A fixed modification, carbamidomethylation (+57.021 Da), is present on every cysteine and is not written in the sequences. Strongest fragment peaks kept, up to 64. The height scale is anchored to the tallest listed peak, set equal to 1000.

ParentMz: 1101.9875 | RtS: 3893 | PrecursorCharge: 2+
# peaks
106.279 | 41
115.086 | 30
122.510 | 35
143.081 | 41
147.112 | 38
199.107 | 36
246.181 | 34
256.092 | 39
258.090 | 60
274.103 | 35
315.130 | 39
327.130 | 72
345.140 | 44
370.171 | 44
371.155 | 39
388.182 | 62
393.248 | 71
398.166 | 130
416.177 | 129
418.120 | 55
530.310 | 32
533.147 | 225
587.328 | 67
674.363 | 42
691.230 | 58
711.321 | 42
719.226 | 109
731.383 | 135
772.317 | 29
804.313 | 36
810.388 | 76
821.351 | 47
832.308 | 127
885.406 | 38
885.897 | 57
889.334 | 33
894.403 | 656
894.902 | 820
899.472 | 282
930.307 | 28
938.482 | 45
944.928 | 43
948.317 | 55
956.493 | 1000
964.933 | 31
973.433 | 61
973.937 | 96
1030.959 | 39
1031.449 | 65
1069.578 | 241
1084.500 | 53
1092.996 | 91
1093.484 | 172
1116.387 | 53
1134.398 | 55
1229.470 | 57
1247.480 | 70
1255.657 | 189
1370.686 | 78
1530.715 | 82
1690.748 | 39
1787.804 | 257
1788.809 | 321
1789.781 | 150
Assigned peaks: y_10 (956.493); y_16²⁺+i (894.902); y_16²⁺ (894.403); y_16+i (1788.809); y_9 (899.472); y_16 (1787.804); y_11 (1069.578); int. PCCD (533.147); y_12 (1255.657); p-NH3²⁺ (1093.484); y_7 (731.383); b_5-H2O (398.166); b_5 (416.177); int. PCCDWI (832.308); int. PCCDW (719.226); y_18²⁺+i (973.937); y_14 (1530.715); y_13 (1370.686); y_3 (393.248); b_11 (1247.480); y_5 (587.328); a_5 (388.182); y_18²⁺ (973.433); int. PC (258.090); y_16-NH3²⁺ (885.897); b_11-H2O (1229.470); int. PCC (418.120); b_10 (1134.398); b_9 (948.317); b_10-H2O (1116.387); y_10-H2O (938.482); int. ADGT (345.140); int. PAGSG (370.171); y_17²⁺ (944.928); y_6 (674.363); b_2 (143.081); b_4 (315.130); int. DGTP (371.155); int. DGT-H2O (256.092); y_19²⁺ (1030.959); y_15 (1690.748); y_16-H2O²⁺ (885.406); y_1 (147.112); int. TP (199.107); int. DGT (274.103); y_2 (246.181); y_4 (530.310); y_18-NH3²⁺ (964.933); a_2 (115.086); b_9-H2O (930.307)
Possible sequences:
1) AADGTPCCDWIGPAGSGHFVK - 99%
PTMs: only the fixed ones
Elemental formula: C95H139N27O30S2
Backbone bonds with an ion: 18 of 20
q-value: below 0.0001
Precursor neutral mass: 2201.960 Da
Order taken from the database: P13-A14

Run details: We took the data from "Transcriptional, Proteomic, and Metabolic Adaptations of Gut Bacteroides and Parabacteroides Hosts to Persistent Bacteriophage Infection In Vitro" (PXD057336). For digestion, trypsin was used. Instrument: Orbitrap Exploris 480, HCD.